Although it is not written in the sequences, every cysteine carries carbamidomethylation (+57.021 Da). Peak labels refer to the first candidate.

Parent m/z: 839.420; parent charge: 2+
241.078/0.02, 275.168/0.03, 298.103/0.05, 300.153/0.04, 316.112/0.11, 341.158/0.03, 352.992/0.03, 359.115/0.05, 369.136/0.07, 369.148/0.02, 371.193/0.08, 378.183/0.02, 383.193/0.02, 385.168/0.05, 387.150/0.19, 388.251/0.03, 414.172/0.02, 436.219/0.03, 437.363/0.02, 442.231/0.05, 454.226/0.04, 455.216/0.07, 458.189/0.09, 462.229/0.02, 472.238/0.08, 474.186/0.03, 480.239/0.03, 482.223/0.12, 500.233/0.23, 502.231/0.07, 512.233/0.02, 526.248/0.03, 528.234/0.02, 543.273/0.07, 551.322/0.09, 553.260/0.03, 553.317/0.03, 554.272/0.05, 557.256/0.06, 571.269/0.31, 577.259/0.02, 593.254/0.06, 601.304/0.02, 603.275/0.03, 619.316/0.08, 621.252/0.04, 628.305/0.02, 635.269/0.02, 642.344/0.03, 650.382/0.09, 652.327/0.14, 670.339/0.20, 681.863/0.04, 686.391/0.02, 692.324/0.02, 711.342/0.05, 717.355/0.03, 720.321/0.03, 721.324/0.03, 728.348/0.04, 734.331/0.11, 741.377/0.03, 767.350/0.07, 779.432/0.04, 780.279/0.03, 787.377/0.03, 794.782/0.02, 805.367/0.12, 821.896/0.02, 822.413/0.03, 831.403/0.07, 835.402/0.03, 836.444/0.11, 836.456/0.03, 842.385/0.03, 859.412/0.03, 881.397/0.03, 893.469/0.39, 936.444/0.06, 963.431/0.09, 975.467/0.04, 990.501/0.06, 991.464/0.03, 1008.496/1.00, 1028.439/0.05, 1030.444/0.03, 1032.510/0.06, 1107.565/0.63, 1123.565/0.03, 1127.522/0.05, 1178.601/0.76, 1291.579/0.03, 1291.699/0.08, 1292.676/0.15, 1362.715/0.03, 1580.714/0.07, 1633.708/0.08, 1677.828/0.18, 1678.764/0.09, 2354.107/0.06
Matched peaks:
275.168  y(3)
388.251  y(4)
551.322  y(5)
650.382  y(6)
779.432  y(7)
836.456  y(8)
893.469  y(9)
1008.496  y(10)
1107.565  y(11)
1178.601  y(12)
1291.699  y(13)
1362.715  y(14)
681.863  y(14)²⁺
316.112  b(3)
387.150  b(4)
500.233  b(5)
571.269  b(6)
670.339  b(7)
842.385  b(9)
1028.439  b(11)
1127.522  b(12)
990.501  y(10)-H2O
991.464  y(10)-NH3
298.103  b(3)-H2O
369.136  b(4)-H2O
482.223  b(5)-H2O
553.260  b(6)-H2O
652.327  b(7)-H2O
767.350  b(8)-H2O
881.397  b(10)-H2O
472.238  a(5)
543.273  a(6)
642.344  a(7)
1677.828  parent
300.153  int(DAL)
371.193  int(ADAL)
Suggested sequence: EADALAVDGGEVYIAGK
Match confidence: 99%
PTMs: none
Monoisotopic mass: 1676.8257 Da
Bond coverage: 12 of 16
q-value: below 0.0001
Order not fixed by the main ion series: E1-D3, A15-K17

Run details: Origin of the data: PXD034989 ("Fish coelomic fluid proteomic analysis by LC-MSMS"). The digesting enzyme was trypsin. Mass spectrometer: timsTOF Pro.